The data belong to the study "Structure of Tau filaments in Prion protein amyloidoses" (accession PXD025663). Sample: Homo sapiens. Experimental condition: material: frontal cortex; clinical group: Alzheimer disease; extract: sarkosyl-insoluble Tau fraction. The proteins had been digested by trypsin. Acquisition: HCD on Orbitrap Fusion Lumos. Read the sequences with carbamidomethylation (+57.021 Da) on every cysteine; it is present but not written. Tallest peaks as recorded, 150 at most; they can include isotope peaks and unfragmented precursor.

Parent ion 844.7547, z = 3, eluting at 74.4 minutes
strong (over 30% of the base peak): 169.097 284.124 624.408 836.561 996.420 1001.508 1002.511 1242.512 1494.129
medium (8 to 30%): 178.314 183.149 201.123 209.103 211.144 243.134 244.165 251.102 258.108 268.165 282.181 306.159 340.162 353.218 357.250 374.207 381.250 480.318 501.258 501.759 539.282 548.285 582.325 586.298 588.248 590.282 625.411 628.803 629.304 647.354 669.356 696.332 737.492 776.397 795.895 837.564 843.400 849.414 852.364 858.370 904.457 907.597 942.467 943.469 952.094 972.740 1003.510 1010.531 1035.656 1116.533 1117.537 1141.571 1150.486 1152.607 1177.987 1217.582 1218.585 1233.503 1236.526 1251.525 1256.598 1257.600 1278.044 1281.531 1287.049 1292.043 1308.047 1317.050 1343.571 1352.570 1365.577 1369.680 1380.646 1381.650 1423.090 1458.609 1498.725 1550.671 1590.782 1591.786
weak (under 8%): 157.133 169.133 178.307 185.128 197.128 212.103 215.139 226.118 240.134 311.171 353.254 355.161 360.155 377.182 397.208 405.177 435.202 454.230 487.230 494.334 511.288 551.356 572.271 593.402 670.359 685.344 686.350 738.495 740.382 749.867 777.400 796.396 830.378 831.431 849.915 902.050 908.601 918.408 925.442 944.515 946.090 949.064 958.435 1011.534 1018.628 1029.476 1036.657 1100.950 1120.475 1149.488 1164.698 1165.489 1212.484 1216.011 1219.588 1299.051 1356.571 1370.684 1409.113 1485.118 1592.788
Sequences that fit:
#1 IENPNQFVPLYTDPQEVLEMR: 99%
Chemical formula: C113H174N28O36S | Calculated monoisotopic mass: 2531.2366 Da | Precursor mass error: +2.2 ppm | Explained intensity: 31% | Bond coverage: 14 of 20 | Protein match: Beta-adducin (ADD2, P35612) | Organism: Homo sapiens | Precursor neutral mass: 2531.242 Da | Order taken from the database: I1-E2, N3-P4, N5-Q6, F7-V8, P9-L10, M20-R21
Annotated peaks: 215.139 -> a2, 243.134 -> b2, 306.159 -> y2, 340.162 -> internal-PNQ, 355.161 -> internal-PQE, 374.207 -> internal-PLY, 435.202 -> y3, 454.230 -> b4, 487.230 -> internal-PNQF, 501.258 -> y8(2+), 501.759 -> y8(2+) isotope, 548.285 -> y4, 586.298 -> internal-PNQFV, 590.282 -> internal-PLYTD, 647.354 -> y5, 696.332 -> b6, 776.397 -> y6, 777.400 -> y6 isotope, 795.895 -> y13(2+), 796.396 -> y13(2+) isotope, 904.457 -> y7, 925.442 -> b8-NH3, 942.467 -> b8, 943.469 -> b8 isotope, 1001.508 -> y8, 1002.511 -> y8 isotope, 1003.510 -> y8 2nd isotope, 1116.533 -> y9, 1117.537 -> y9 isotope, 1152.607 -> b10, 1217.582 -> y10, 1218.585 -> y10 isotope, 1219.588 -> y10 2nd isotope, 1380.646 -> y11, 1381.650 -> y11 isotope, 1590.782 -> y13, 1591.786 -> y13 isotope, 1592.788 -> y13 2nd isotope